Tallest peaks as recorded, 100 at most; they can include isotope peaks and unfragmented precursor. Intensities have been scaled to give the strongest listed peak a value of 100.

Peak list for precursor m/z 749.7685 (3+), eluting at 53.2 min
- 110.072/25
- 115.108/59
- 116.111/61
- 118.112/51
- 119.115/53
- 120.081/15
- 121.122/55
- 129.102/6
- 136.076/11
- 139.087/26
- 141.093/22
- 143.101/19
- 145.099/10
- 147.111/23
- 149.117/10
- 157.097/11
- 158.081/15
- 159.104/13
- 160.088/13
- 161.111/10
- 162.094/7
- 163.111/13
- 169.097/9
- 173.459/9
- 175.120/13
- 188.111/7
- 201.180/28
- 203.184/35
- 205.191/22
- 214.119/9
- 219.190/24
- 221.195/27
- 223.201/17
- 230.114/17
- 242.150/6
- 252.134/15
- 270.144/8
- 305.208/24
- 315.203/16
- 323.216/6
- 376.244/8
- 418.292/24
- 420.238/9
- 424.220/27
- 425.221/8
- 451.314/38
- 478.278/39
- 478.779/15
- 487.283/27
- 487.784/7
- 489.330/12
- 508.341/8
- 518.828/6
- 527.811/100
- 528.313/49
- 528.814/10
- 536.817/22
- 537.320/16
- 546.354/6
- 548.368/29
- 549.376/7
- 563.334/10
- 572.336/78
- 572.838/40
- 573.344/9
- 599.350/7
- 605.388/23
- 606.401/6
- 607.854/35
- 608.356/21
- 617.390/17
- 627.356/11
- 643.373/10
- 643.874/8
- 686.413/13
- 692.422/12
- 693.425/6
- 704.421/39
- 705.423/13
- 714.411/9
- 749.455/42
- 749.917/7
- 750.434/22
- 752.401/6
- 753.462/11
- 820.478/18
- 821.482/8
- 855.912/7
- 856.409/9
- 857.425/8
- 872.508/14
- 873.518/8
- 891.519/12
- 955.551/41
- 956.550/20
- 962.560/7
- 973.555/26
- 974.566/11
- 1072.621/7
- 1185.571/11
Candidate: [iTRAQ8plex]-LAGASPATVAAAAAAGSGPK[iTRAQ8plex] - confident, 99%
Molecular formula: C84[13C]14H167N27[15N]2O30; Monoisotopic mass: 2246.2844 Da; Precursor error: -0.3 ppm; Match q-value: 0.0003; From protein: Leucine-rich repeat flightless-interacting protein 1 (FLII, A0A0B8RTP4); Residues: 371-390; Protein's organism: Sus scrofa; Neutral mass: 2246.284 Da; Order not fixed by the main ion series: P6-A7, A15-G16
Peak labels: 116.111 reporter, 115.108 reporter, 121.122 reporter, 119.115 reporter, 118.112 reporter, 955.551 b8-H2O, 704.421 b5, 451.314 y1, 548.368 y2, 973.555 b8, 418.292 b1, 305.208 tag ion, 605.388 y3, 956.550 b8-H2O 13C, 820.478 y6, 617.390 b4, 252.134 PAT-H2O internal, 872.508 b7, 686.413 b5-H2O, 705.423 b5 13C, 489.330 b2, 891.519 y7, 692.422 y4, 974.566 b8 13C, 214.119 AAA internal, 270.144 PAT internal, 873.518 b7 13C, 821.482 y6 13C, 962.560 y8, 1072.621 b9, 549.376 y2 13C, 693.425 y4 13C, 546.354 b3, 242.150 VAA internal

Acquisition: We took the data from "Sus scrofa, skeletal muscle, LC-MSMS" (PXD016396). The biological source of the sample is Sus scrofa domesticus. The sample: run type: fraction series; strain: Duroc x Landrace x Large White crossbred; material: longissimus dorsi skeletal muscle; multiplexed diets: control (1.31% lysine), lysine deficiency (0.83% lysine), lysine rescue, pooled reference; fraction: 8. Protease used: trypsin. Mass spectrometer Orbitrap Fusion, fragmentation HCD.